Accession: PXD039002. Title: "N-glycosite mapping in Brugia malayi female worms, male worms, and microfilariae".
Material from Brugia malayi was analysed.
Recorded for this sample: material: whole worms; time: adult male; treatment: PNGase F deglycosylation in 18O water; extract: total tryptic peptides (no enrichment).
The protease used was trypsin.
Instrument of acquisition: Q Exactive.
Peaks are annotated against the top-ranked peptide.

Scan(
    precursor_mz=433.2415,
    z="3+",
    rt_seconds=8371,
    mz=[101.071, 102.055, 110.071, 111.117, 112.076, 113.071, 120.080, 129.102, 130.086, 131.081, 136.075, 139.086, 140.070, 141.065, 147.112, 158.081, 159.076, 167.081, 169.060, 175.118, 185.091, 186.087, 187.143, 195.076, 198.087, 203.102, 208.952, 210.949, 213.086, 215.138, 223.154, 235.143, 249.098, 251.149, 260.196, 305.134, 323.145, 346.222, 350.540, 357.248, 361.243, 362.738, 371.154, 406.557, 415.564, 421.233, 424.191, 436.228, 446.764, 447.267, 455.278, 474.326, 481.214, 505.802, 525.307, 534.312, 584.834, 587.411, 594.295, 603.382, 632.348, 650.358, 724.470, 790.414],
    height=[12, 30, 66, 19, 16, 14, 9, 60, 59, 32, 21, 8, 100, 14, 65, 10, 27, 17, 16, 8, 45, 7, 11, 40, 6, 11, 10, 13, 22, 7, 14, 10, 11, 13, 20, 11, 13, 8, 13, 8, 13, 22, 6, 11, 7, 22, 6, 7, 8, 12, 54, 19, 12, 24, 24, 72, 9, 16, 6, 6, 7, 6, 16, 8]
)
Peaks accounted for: 101.071 is Imm-Q, 102.055 is a1, 110.071 is Imm-H, 129.102 is y1-18, 130.086 is y1-17, 131.081 is internal TG-28, 141.065 is internal TG-18, 147.112 is y1, 159.076 is internal TG, 186.087 is internal GQ, 187.143 is internal LT-28, 203.102 is a2, 213.086 is b2-18, 215.138 is internal LT, 223.154 is internal HI-28, 251.149 is internal HI, 260.196 is y2, 323.145 is internal GQH, 361.243 is y3, 362.738 is y6^2+, 371.154 is b4-18, 424.191 is internal TGQH, 436.228 is internal GQHI, 446.764 is y8-17^2+, 455.278 is y8^2+, 474.326 is y4, 505.802 is y9^2+, 525.307 is y10-18^2+, 534.312 is y10^2+, 584.834 is y11^2+, 587.411 is y5, 724.470 is y6
Match: ETGTGQHILTIK
Probability: 99%
Modifications: none
Chemical formula: C56H96N16O19
Calculated monoisotopic mass: 1296.7038 Da
Cleavages seen: 10 of 11
Order not fixed by the main ion series: G5-Q6